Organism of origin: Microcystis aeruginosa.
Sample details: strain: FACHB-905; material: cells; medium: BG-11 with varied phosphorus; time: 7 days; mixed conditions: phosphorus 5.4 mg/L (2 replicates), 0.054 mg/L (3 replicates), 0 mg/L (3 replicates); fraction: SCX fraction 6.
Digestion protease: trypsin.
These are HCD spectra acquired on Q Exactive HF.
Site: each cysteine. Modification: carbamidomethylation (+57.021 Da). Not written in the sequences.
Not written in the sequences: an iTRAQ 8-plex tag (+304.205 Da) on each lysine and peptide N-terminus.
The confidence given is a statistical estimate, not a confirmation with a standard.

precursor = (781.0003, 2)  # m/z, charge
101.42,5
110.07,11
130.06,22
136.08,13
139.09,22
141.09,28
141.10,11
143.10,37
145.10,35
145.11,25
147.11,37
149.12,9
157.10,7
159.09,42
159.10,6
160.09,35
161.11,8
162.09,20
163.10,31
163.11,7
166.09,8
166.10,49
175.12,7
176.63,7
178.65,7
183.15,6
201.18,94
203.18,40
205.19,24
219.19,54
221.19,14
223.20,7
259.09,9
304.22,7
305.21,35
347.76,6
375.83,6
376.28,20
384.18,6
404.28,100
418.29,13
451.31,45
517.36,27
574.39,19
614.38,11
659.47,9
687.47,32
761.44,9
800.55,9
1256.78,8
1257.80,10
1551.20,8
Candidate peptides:
#1 VLGLLFYK	99%
Precursor error: -2.6 ppm | Bonds covered: 7 of 7 | Protein's organism: Microcystis aeruginosa | Measured neutral mass: 1559.986 Da | Residues whose order the peaks leave open: none
Peak labels: 136.08 Imm-Y | 305.21 tag ion | 376.28 a1 | 404.28 b1 | 451.31 y1 | 517.36 b2 | 574.39 b3 | 614.38 y2 | 659.47 a4 | 687.47 b4 | 761.44 y3 | 800.55 b5